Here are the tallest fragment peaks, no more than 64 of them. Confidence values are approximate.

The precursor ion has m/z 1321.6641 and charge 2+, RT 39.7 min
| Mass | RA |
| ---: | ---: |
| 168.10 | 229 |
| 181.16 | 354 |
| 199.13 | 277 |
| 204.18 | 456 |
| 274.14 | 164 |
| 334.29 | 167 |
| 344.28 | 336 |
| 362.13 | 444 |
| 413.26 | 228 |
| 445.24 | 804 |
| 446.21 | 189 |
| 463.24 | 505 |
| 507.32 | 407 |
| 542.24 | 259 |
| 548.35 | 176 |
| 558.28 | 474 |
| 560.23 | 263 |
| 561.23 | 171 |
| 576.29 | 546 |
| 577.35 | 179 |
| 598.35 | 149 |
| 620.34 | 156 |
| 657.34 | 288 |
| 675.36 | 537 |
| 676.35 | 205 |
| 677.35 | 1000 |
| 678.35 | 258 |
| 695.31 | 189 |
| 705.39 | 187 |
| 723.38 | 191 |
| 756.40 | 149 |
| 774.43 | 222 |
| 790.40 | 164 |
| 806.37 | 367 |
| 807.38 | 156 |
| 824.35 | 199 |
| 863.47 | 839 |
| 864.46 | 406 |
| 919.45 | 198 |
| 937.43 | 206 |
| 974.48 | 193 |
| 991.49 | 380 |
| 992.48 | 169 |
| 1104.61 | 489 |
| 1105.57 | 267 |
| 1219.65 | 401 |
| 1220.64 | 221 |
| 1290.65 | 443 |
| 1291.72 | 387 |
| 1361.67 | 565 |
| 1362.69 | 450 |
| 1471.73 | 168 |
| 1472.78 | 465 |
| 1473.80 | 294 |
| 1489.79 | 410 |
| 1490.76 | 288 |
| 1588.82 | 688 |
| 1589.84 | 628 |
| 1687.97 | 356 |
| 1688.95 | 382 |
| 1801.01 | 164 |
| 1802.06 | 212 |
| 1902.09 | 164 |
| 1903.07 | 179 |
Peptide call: ESYPTYTLVVQAADLQGEGLSTTAK
Conf.: confident
Competing matches: none close
PTMs: none | Chemical formula: C116H184N28O42 | Monoisotopic mass: 2641.3123 Da | Error: +0.5 ppm | Bonds covered: 15 of 24 | Taxon: Mus musculus | Stretches of unproven order: E1-Y6, S21-K25
What each peak is:
507.32 y5
620.34 y6
677.35 y7
806.37 y8
863.47 y9
991.49 y10
1104.61 y11
1219.65 y12
1290.65 y13
1361.67 y14
1489.79 y15
1588.82 y16
1687.97 y17
1801.01 y18
1902.09 y19
974.48 y10-17
1471.73 y15-18
1472.78 y15-17
199.13 b2-18
362.13 b3-18
560.23 b5-18
723.38 b6-18
824.35 b7-18
937.43 b8-18
678.35 y7 iso1
807.38 y8 iso1
864.46 y9 iso1
992.48 y10 iso1
1105.57 y11 iso1
1220.64 y12 iso1
1291.72 y13 iso1
1362.69 y14 iso1
1473.80 y15-17 iso1
1490.76 y15 iso1
1589.84 y16 iso1
1688.95 y17 iso1
1802.06 y18 iso1
1903.07 y19 iso1

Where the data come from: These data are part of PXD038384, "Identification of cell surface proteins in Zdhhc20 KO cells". Species sampled: Mus musculus. Experimental condition: material: pancreatic cancer cells; genotype: wild type (parental); extract: cell surface biotinylation enrichment. Enzyme: trypsin. Mass spectrometer: Orbitrap Fusion Lumos. Fragmentation method: HCD. Fragment tolerance: 0.5 m/z.